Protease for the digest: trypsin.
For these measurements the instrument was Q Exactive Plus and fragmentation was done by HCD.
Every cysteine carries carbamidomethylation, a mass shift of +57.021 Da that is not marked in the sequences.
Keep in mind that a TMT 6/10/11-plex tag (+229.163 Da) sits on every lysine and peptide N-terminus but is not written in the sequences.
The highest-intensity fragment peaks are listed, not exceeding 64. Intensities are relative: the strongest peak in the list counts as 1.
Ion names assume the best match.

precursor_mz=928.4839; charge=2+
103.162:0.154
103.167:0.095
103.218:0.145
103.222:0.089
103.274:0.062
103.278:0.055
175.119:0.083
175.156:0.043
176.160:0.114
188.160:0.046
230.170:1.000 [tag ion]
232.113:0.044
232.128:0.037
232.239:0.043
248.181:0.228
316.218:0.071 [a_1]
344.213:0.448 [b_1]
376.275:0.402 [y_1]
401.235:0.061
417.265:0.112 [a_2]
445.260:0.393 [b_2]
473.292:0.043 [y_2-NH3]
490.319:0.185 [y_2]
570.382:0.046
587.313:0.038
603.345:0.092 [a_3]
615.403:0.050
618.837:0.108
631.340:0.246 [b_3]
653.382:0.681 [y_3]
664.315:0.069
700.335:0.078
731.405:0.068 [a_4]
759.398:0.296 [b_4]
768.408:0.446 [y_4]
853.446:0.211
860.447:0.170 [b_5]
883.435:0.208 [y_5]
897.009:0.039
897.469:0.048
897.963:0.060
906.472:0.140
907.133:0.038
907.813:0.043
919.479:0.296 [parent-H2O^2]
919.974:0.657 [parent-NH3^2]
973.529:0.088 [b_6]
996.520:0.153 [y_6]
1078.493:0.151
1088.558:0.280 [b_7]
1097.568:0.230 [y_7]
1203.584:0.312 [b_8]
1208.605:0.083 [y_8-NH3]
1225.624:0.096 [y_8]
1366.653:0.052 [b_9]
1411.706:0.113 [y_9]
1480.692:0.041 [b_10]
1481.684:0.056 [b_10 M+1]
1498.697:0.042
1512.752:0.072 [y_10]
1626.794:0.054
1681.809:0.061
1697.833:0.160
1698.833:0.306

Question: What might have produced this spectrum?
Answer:
1) NTWQTLDDYNK | almost certain, 99%

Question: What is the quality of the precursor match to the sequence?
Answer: From the calculated m/z, 928.4832, an error of +0.8 ppm follows.

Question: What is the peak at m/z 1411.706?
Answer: Ion y_9 is the peak at m/z 1411.706: the last 9 residues (WQTLDDYNK), charge 1+.

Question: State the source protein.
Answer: Formate dehydrogenase-N subunit alpha (fdnG, A0ABX6NIA5), residues 465 to 475.

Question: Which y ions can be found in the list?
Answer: y1, y2, y3, y4, y5, y6, y7, y8, y9 and y10.